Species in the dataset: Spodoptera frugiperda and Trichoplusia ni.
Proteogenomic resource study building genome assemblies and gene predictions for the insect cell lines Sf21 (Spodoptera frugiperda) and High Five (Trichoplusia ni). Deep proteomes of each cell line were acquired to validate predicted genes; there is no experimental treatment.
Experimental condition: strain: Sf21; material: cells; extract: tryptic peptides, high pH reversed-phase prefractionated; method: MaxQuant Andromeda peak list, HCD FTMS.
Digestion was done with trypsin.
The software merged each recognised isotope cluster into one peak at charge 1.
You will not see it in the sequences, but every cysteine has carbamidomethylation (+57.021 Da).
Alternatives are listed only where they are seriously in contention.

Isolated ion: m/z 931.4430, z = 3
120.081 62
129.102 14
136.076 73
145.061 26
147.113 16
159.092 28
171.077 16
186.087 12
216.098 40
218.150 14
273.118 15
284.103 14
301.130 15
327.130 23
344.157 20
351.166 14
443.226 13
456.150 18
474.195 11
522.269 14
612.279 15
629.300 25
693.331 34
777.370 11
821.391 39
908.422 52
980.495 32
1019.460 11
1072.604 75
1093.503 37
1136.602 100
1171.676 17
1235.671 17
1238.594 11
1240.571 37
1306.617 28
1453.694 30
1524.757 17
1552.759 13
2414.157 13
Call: SGAYGQLFRPDNFVFGQSGAGNNW(kyn)AK
Match probability: 85%
Runners-up: something else (confidence 15%)
PTMs: oxidation to kynurenine on W24
Backbone bonds with an ion: 14 of 25
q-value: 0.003
Residues the ladder does not order: S1-G2, G5-R9, P10-N12, G16-Q17, G19-A20, G21-N22, N23-W24
Annotation:
- y1, 147.113
- y2, 218.150
- y4, 522.269
- y6, 693.331
- y8, 821.391
- y9, 908.422
- y11, 1093.503
- y12, 1240.571
- y22, 2414.157
- b2, 145.061
- b3, 216.098
- b9, 980.495
- b12, 1306.617
- b13, 1453.694
- b14, 1552.759
- y1-18, 129.102
- y10-17, 1019.460
- y12-17(2+), 612.279
- a14, 1524.757
- internal GQ, 186.087
- internal GQS, 273.118
- internal PDN, 327.130
- internal QSGA, 344.157
- internal PDNF, 474.195
- imm F, 120.081
- imm Y, 136.076
- imm W, 159.092